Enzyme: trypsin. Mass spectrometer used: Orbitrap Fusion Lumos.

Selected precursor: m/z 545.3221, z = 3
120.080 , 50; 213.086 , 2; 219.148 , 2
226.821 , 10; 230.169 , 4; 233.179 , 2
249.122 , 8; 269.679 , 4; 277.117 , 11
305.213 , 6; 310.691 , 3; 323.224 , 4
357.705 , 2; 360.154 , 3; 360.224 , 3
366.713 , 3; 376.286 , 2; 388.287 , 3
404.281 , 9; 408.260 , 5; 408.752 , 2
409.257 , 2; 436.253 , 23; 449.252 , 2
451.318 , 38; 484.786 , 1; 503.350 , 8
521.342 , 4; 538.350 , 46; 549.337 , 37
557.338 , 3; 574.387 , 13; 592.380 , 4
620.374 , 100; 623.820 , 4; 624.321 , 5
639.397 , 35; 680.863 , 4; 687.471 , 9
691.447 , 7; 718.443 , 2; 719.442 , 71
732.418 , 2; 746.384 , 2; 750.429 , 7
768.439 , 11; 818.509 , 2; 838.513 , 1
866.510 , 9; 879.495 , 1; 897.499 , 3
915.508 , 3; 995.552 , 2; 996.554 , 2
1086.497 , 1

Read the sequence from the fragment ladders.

The precursor has m/z 545.3221 and charge 3+, which gives a neutral mass of 1632.944 Da.

y series, read from the C-terminus, beginning at water plus a proton (19.018):
y1 451.318: +432.300 = K(+304.21)
y2 538.350: +87.032 = S
y3 639.397: +101.047 = T
y4 768.439: +129.042 = E
y5 915.508: +147.069 = F
Between the last y ion and the whole peptide (MH+): 718.44 = an unassigned stretch

Start at 1.007 (a proton) and follow the b series from the N-terminus:
b1 436.253: +435.246 = M with the terminal +304.21
b2 549.337: +113.084 = L/I
b3 620.374: +71.037 = A
b4 719.442: +99.068 = V
b5 866.510: +147.068 = F
b6 995.552: +129.042 = E
MH+ minus water minus the last b ion: 620.39 = an unassigned stretch

The matching peptide is (tmtpro)-MIAVFETSK(tmtpro); 1632.941 Da is its calculated mass. The masses do not tell L from I, so that choice is not read from the ladders.

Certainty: high, 99%
Peak identities:
451.318 y1
538.350 y2
269.679 y2++
639.397 y3
768.439 y4
915.508 y5
436.253 b1
549.337 b2
620.374 b3
719.442 b4
866.510 b5
995.552 b6
750.429 y4-H2O
897.499 y5-H2O
449.252 y5-H2O++
408.260 a1
521.342 a2
592.380 a3
691.447 a4
838.513 a5
249.122 internal FE-CO
277.117 internal FE
120.080 immonium F
305.213 intact tag
996.554 b6 isotope